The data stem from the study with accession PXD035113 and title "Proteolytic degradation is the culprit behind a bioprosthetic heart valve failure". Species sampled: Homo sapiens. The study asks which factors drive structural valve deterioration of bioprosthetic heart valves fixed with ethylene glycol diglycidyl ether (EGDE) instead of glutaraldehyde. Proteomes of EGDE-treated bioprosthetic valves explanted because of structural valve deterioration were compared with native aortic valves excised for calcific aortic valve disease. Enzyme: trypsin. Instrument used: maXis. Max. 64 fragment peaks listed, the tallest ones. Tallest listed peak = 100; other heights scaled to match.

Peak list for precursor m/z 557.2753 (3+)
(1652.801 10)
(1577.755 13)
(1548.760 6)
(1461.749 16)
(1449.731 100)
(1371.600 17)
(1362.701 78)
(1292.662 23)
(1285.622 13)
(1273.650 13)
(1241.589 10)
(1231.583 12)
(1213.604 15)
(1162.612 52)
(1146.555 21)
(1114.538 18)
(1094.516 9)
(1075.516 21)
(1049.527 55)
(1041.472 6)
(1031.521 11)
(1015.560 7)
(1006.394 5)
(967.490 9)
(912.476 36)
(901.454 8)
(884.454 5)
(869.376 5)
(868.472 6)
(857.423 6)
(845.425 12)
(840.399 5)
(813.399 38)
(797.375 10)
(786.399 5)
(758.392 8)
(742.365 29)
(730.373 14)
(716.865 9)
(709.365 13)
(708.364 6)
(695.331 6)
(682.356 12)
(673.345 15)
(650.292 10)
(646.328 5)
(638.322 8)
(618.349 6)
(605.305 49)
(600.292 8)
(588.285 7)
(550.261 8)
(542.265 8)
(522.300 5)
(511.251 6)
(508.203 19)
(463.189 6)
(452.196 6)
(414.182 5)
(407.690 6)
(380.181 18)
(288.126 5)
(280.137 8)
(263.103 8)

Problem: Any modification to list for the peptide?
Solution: Yes, record carbamidomethylation on the N-terminus.

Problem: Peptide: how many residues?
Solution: It contains 14 residues.

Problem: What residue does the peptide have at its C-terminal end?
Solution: Lysine, i.e. K.

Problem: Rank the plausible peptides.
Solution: (cam)-YSAELHVAHWNSAK (0.85); else something else (0.15)

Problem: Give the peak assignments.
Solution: {"1449.731": "y13", "1362.701": "y12", "1049.527": "y9", "1162.612": "y10", "605.305": "y5", "813.399": "y7", "912.476": "y8", "742.365": "y6", "508.203": "b4", "673.345": "y12-NH3(2+)", "1273.650": "y11-H2O", "1031.521": "y9-H2O", "716.865": "y13-NH3(2+)", "588.285": "y5-NH3", "857.423": "b7", "646.328": "y11(2+)"}